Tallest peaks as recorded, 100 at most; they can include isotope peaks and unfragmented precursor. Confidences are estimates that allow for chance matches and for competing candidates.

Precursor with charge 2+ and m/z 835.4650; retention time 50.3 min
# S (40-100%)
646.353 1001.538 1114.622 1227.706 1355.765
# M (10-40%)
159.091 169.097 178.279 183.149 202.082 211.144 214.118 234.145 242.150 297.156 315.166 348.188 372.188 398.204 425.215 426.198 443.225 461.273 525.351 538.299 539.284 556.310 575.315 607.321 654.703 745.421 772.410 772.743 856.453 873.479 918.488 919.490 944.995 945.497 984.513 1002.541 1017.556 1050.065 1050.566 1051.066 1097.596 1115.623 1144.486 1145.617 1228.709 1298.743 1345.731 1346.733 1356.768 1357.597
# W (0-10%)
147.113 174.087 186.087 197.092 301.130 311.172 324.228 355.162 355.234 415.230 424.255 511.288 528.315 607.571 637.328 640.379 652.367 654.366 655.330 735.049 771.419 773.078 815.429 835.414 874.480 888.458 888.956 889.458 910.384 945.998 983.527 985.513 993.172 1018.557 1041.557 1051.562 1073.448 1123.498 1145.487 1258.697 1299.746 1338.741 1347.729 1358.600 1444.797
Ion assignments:
m/z 147.113: y1
m/z 234.145: y2
m/z 348.188: y3
m/z 461.273: y4
m/z 575.315: y5
m/z 646.353: y6
m/z 745.421: y7
m/z 873.479: y8
m/z 1001.538: y9
m/z 1114.622: y10
m/z 1227.706: y11
m/z 1298.743: y12
m/z 1355.765: y13
m/z 202.082: b2
m/z 315.166: b3
m/z 372.188: b4
m/z 443.225: b5
m/z 556.310: b6
m/z 856.453: y8-NH3
m/z 983.527: y9-H2O
m/z 984.513: y9-NH3
m/z 1097.596: y10-NH3
m/z 1338.741: y13-NH3
m/z 297.156: b3-H2O
m/z 355.162: b4-NH3
m/z 425.215: b5-H2O
m/z 426.198: b5-NH3
m/z 538.299: b6-H2O
m/z 539.284: b6-NH3
m/z 652.367: b7-NH3
m/z 174.087: a2
m/z 415.230: a5
m/z 528.315: a6
m/z 186.087: AN internal
m/z 242.150: LQ internal
m/z 355.234: ILQ internal
m/z 874.480: y8 iso1
m/z 985.513: y9-NH3 iso1
m/z 1002.541: y9 iso1
m/z 1115.623: y10 iso1
m/z 1228.709: y11 iso1
m/z 1299.746: y12 iso1
m/z 1356.768: y13 iso1
Assignment: NSLGAILQQVANLNSK (prob. 0.99)
Molecular formula: C71H124N22O24; Explained intensity: 57%; Bond coverage: 14 of 15; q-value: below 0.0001; Organism: Homo sapiens; Neutral mass: 1668.915 Da; Residues whose order the peaks leave open: N1-S2

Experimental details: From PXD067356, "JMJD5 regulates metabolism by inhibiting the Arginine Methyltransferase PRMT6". Species listed for the study: Homo sapiens and Mus musculus. Sample details: genotype: JMJD5 catalytically dead mutant. The proteins had been digested by trypsin. Recorded with HCD fragmentation (instrument: Orbitrap Fusion Lumos).